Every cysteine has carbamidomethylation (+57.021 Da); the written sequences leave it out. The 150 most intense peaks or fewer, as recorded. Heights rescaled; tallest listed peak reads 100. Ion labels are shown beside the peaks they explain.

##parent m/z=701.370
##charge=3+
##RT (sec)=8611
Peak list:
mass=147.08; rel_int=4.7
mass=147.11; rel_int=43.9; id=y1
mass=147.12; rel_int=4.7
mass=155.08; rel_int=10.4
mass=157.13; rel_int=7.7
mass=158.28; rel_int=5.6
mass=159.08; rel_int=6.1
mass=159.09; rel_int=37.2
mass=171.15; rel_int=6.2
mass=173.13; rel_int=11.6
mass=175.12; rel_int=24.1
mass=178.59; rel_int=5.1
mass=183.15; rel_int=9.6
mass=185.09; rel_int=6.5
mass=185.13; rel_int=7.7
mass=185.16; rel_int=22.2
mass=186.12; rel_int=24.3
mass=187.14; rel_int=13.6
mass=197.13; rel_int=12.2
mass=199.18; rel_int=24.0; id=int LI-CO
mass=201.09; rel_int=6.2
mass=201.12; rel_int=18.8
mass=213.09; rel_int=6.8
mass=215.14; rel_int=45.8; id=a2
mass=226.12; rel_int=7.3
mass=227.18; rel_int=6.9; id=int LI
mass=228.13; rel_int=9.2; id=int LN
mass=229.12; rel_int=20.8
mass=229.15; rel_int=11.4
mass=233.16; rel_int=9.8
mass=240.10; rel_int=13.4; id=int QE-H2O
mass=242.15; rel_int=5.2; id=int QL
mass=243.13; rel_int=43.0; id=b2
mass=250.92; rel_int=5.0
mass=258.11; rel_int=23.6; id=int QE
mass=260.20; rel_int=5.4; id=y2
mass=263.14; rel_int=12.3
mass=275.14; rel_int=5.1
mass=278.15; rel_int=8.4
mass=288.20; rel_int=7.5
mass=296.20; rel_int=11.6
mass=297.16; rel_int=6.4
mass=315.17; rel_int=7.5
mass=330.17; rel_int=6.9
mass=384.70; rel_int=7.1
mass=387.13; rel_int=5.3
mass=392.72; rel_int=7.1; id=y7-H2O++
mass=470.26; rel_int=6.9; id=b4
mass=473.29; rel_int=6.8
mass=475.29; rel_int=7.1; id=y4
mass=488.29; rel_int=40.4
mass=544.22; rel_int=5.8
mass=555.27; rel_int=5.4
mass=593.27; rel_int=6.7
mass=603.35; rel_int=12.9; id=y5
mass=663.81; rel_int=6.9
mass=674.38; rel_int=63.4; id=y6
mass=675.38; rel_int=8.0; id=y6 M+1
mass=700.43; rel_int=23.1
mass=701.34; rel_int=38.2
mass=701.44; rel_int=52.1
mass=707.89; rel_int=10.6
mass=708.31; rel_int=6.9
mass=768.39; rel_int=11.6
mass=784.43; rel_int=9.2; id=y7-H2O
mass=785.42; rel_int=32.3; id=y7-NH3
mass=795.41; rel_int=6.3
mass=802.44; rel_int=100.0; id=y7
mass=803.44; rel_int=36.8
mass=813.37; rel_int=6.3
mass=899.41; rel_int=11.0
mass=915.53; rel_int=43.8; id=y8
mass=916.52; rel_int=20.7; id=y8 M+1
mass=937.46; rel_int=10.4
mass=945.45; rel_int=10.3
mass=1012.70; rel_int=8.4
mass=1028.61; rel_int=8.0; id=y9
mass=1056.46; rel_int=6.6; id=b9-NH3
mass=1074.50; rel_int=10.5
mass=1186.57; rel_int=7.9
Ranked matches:
1) LELNSMQEQLIQAQNTLK isolated at M+1 | probable
PTMs: none; Monoisotopic mass: 2100.0885 Da; Intensity explained: 44%; Backbone bonds with an ion: 10 of 17; Protein match: Early endosome antigen 1 (EEA1, Q15075); Protein positions: 931-948; Observed mass: 2101.088 Da (M+1 peak)

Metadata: Species: Homo sapiens. Conditions of this sample: material: cultured cells; medium: RPMI 1640 with 10% fetal calf serum. For digestion, trypsin was used. Spectra were acquired by HCD fragmentation.